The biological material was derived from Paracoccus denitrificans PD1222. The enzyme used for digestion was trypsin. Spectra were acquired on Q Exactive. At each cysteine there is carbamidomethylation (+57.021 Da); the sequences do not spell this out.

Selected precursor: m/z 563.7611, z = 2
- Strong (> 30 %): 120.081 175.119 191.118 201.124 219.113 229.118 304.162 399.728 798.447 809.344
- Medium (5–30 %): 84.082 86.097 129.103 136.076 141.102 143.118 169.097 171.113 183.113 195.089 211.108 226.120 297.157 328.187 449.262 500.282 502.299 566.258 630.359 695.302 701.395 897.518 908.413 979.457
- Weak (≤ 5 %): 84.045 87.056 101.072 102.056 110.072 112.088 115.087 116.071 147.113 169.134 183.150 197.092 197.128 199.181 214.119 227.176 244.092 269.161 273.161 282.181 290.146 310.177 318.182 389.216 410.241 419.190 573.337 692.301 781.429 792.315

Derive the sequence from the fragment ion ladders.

The precursor has m/z 563.7611 and charge 2+, which gives a neutral mass of 1125.508 Da.

The y ions, taken from the C-terminus, build up from water plus a proton (19.018):
y1 175.119: +156.101 = R
y2 304.162: +129.043 = E
y3 419.190: +115.028 = D
y4 566.258: +147.068 = F
y5 695.302: +129.044 = E
y6 809.344: +114.042 = N
y7 908.413: +99.069 = V
y8 979.457: +71.044 = A
Taking the last y ion from MH+ leaves 147.06 = F

b series, N-terminal residue first, counted from a proton (1.007):
b2 219.113: +218.106 = a gap, perhaps A + F
b3 318.182: +99.069 = V

Record: peptide FAVNEFDER, matched; mass 1125.509 Da, calculated.

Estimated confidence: high
What each peak is: {"y1": 175.119, "y2": 304.162, "y3": 419.190, "y4": 566.258, "y5": 695.302, "y6": 809.344, "y7": 908.413, "y8": 979.457, "b2": 219.113, "b3": 318.182, "y6-17": 792.315, "a2": 191.118, "immonium E-18": 84.045, "immonium N": 87.056, "immonium E": 102.056, "immonium R-17": 112.088, "immonium F": 120.081}
Another precursor seems to contribute: EVVPAGALVDR, 2+, precursor 563.32. Ions: b2 229.118, y2 290.146, b3 328.187, y3 389.216, y4 502.299, y5 573.337, y6 630.359, y7 701.395, y8 798.447, y9 897.518